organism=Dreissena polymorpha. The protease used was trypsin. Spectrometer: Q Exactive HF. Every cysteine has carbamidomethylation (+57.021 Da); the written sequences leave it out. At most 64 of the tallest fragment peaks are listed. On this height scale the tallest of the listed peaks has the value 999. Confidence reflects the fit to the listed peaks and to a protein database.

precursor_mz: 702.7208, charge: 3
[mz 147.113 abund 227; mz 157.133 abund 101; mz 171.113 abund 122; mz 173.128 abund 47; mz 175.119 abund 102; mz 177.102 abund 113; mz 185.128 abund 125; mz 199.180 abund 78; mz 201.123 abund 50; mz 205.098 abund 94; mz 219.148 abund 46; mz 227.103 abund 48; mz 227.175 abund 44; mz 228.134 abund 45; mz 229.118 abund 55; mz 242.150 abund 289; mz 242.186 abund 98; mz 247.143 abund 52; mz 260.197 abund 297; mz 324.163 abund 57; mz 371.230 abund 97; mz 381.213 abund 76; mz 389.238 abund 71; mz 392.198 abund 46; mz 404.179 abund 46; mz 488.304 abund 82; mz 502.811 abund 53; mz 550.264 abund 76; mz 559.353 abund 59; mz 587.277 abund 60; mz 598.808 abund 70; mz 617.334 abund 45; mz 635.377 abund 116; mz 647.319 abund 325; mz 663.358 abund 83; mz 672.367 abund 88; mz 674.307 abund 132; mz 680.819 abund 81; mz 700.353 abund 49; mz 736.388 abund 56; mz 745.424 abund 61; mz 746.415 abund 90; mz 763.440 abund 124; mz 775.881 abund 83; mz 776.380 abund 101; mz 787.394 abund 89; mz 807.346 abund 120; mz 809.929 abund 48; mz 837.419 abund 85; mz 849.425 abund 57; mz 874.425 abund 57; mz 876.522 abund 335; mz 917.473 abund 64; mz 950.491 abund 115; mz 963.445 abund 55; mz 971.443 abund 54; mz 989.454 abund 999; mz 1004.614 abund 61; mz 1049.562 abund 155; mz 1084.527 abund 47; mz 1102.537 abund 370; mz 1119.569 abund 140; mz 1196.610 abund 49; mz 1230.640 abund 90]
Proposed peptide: SSIDRDISDLKLQFVELK
How sure: 99%
Modified residues: none
Formula: C93H156N24O31
Calculated mass: 2105.1368 Da
Backbone bonds with an ion: 12 of 17
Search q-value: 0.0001
Species: Dreissena polymorpha
Precursor neutral mass: 2105.141 Da
Order taken from the database: S1-D6
Assignments:
147.11 → y1
173.13 → int. SI-CO
201.12 → int. SI
219.15 → int. FV-CO
229.12 → int. ID
242.15 → int. LQ
242.19 → y2-H2O
247.14 → int. FV
260.20 → y2
371.23 → y3-H2O
389.24 → y3
488.30 → y4
502.81 → y8++
559.35 → y9++
635.38 → y5
663.36 → b12-H2O++
672.37 → b12++
674.31 → b6
736.39 → b13++
745.42 → y6-H2O
746.42 → y6-NH3
763.44 → y6
787.39 → b7
809.93 → b14++
874.43 → b8
876.52 → y7
971.44 → b9-H2O
989.45 → b9
1004.61 → y8
1084.53 → b10-H2O
1102.54 → b10
1230.64 → b11